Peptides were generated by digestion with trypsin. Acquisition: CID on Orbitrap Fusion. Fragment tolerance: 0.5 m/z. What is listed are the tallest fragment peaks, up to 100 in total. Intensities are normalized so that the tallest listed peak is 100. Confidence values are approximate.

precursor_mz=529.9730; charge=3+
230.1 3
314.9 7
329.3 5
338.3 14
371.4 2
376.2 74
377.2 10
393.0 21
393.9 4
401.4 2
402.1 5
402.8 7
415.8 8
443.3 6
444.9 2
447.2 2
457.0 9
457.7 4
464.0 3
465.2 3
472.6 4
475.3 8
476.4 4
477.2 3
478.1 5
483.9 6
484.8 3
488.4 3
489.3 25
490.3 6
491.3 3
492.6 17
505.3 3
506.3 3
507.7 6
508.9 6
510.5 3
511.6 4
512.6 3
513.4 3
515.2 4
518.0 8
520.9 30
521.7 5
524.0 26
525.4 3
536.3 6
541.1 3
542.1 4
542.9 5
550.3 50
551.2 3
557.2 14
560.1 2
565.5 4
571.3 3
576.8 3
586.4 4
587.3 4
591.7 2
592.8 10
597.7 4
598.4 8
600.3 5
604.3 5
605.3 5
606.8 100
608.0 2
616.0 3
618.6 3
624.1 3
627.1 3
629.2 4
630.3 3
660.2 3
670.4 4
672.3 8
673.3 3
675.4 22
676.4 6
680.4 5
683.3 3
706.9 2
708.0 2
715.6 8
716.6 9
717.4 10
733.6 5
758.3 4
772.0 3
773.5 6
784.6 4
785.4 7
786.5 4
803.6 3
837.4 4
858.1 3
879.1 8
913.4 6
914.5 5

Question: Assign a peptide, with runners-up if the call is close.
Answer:
1) RDVTEAIQWIK(+229.16) - 0.99

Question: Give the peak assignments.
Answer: y1 (376.2) | y2 (489.3) | y3 (675.4) | y3++ (338.3) | y10++ (716.6) | b6 (672.3) | b7 (785.4) | b7++ (393.0) | b8 (913.4) | b8++ (457.0) | b9++ (550.3) | b10++ (606.8) | precursor-H2O+++ (524.0) | y1 13C (377.2) | y2 13C (490.3) | b6 13C (673.3) | y3 13C (676.4) | b7 13C (786.5)

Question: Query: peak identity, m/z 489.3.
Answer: m/z 489.3 is due to y2, that is, the last 2 residues (IK), charge 1+.